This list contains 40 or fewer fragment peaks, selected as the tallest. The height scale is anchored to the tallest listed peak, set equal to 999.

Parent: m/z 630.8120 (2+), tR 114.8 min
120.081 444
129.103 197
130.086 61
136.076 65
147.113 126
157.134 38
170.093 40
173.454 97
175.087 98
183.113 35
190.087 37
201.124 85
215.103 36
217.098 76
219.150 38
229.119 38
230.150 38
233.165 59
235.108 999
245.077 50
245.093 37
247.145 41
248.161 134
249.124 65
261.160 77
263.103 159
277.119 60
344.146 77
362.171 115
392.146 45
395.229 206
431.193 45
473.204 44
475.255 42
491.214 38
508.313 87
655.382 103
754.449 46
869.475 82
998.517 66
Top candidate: DFEDVFLFTK
Confidence in the match: confident, 99%
Also possible: none close
Elemental formula: C61H85N11O18; Theoretical neutral mass: 1259.6074 Da; Backbone bonds with an ion: 8 of 9; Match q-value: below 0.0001; Protein match: Putative glycogen debranching enzyme GlgX (HMPREF0397_1371, D5RDT6); Precursor neutral mass: 1259.609 Da
Identified fragments: 235.11 is a2, 120.08 is imm. F, 395.23 is y3, 129.10 is y1-H2O, 263.10 is b2, 248.16 is y2, 147.11 is y1, 362.17 is internal DVF, 655.38 is y5, 508.31 is y4, 869.48 is y7, 261.16 is internal FL, 344.15 is internal EDV, 998.52 is y8, 249.12 is internal FT, 130.09 is y1-NH3, 277.12 is internal FE, 233.17 is internal FL-CO, 245.08 is internal ED, 754.45 is y6, 392.15 is b3, 475.26 is internal DVFL, 247.15 is internal VF, 219.15 is internal VF-CO, 491.21 is internal FEDV, 230.15 is y2-H2O, 245.09 is b2-H2O, 215.10 is internal DV

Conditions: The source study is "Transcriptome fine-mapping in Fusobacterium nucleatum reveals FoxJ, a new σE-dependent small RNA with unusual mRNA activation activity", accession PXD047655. The sample comes from Fusobacterium nucleatum subsp. nucleatum ATCC 23726. Experimental condition: strain: ATCC 23726; material: cells; genome: NZ_CP028109.1. The protease here was trypsin. Setup: Orbitrap Fusion, HCD.